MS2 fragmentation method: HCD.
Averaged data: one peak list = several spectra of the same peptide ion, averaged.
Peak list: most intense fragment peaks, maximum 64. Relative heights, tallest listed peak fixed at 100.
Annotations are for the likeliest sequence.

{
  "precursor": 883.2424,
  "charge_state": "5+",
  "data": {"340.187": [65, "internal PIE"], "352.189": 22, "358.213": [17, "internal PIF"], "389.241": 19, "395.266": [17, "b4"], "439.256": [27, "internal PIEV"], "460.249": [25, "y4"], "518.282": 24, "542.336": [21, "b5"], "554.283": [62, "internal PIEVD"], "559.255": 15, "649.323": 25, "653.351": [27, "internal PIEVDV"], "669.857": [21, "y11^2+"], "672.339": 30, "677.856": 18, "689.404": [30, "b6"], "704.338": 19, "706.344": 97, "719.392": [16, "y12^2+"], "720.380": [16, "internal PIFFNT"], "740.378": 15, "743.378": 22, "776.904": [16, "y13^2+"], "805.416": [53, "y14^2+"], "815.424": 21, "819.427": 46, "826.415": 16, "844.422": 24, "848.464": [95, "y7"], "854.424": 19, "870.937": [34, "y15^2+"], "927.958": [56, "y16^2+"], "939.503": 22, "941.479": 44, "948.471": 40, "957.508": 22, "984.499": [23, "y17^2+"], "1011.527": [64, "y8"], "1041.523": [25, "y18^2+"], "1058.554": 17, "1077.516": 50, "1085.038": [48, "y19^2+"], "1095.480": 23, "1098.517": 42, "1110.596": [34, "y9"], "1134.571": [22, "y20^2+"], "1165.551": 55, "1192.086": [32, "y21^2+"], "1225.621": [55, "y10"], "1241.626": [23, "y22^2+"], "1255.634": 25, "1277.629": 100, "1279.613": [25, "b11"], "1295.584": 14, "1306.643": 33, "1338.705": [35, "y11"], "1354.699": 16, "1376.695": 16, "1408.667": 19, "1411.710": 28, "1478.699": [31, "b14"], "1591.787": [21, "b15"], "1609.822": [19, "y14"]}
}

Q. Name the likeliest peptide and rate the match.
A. IAPIFFNTMEDAGALPIEVDVSNLNMGDVIDVYPYKGEVR
Probability: 99%
Other contenders: nothing close

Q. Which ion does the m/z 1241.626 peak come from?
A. Ion y22^2+ is the peak at m/z 1241.626: the last 22 residues (VDVSNLNMGDVIDVYPYKGEVR), charge 2+.

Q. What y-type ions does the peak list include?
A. y4, y7, y8, y9, y10, y11, y12, y13, y14, y15, y16, y17, y18, y19, y20, y21 and y22.

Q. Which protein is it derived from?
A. Aconitate hydratase B (acnB, P36683), residues 278 to 317.